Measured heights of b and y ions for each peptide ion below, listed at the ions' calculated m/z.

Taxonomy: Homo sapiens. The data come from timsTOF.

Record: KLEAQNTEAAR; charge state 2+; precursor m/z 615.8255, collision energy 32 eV
317.193 76 y_3
371.229 31 b_3
442.266 100 b_4
547.283 46 y_5
570.325 40 b_5
661.326 71 y_6
789.385 58 y_7
860.422 77 y_8
989.465 84 y_9
1102.549 53 y_10

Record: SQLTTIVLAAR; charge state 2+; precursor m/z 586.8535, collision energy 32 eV
216.098 38 b_2
317.193 59 y_3
329.182 34 b_3
430.230 41 b_4
430.277 41 y_4
529.346 81 y_5
531.277 37 b_5
642.430 100 y_6
644.361 21 b_6
743.477 57 y_7
844.525 51 y_8
856.514 46 b_8
957.609 60 y_9

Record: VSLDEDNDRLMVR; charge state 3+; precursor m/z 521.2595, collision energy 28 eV
452.245 44 y_7++
518.312 39 y_4
574.280 52 y_9++
631.793 41 y_10++
688.335 100 y_11++
731.851 80 y_12++

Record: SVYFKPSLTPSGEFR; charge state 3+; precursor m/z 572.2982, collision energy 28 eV
322.187 17 y_2
346.672 52 y_6++
350.171 24 b_3
397.196 19 y_7++
451.230 15 y_3
497.239 16 b_4
508.251 16 y_4
545.780 23 y_10++
595.283 28 y_5
609.828 12 y_11++
625.334 10 b_5
632.832 13 b_12++
692.336 100 y_6
722.387 9 b_6
764.893 19 y_13++
793.384 11 y_7
809.419 13 b_7
814.428 20 y_14++
906.468 9 y_8
922.503 14 b_8
993.500 14 y_9
1023.551 7 b_9
1090.553 11 y_10

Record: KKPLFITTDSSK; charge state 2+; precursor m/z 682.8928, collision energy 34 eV
257.197 43 b_2
321.177 82 y_3
638.299 63 y_6
727.487 36 b_6
751.383 99 y_7
898.452 47 y_8
1108.589 100 y_10

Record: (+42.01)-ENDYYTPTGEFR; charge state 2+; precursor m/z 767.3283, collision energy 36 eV
322.187 26 y_2
401.130 88 b_3
451.230 33 y_3
564.194 55 b_4
609.299 66 y_5
706.352 100 y_6
727.257 62 b_5
807.400 27 y_7
828.305 35 b_6
970.463 31 y_8
1133.526 74 y_9

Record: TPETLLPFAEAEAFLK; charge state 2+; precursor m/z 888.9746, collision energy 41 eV
328.150 47 b_3
429.198 28 b_4
542.282 100 b_5
607.345 30 y_5
655.366 86 b_6
678.382 28 y_6
752.419 15 b_7
807.425 41 y_7
878.462 33 y_8
899.487 60 b_8
970.524 13 b_9
1099.567 25 b_10
1122.583 25 y_10
1235.667 21 y_11
1299.647 16 b_12
1348.751 26 y_12

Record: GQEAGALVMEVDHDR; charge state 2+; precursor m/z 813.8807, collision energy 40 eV
427.205 100 y_3
514.226 82 b_6
627.310 75 b_7
641.300 42 y_5
726.378 88 b_8
901.383 26 y_7
1000.452 36 y_8
1113.536 25 y_9
1241.594 52 y_11
1441.674 46 y_13

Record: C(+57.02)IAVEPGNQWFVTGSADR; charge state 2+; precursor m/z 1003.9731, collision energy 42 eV
274.122 27 b_2
345.159 100 b_3
361.183 67 y_3
444.228 28 b_4
448.215 31 y_4
505.237 47 y_5
573.270 77 b_5
606.284 32 y_6
705.353 23 y_7
727.344 36 b_7
841.387 30 b_8
852.421 34 y_8
969.446 14 b_9
1038.500 15 y_9
1155.525 34 b_10
1166.559 23 y_10
1280.602 21 y_11
1302.594 31 b_11
1337.623 12 y_12
1401.662 16 b_12
1434.676 45 y_13
1502.710 18 b_13
1563.719 20 y_14
1662.787 18 y_15

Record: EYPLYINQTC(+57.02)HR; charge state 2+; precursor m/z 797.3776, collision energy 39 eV
293.113 35 b_2
312.178 62 y_2
390.166 45 b_3
472.209 41 y_3
503.250 31 b_4
573.256 100 y_4
666.313 31 b_5
701.315 83 y_5
779.397 46 b_6
815.358 41 y_6
928.442 55 y_7
1091.505 24 y_8
1204.589 18 y_9
1301.642 42 y_10

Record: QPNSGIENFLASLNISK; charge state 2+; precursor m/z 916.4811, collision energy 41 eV
340.162 86 b_3
347.229 54 y_3
461.272 66 y_4
484.215 57 b_5
574.356 66 y_5
597.299 47 b_6
661.388 39 y_6
732.425 100 y_7
845.509 77 y_8
987.453 59 b_9
992.578 64 y_9
1100.537 32 b_10
1106.620 48 y_10
1235.663 66 y_11
1405.769 46 y_13
1485.733 52 b_14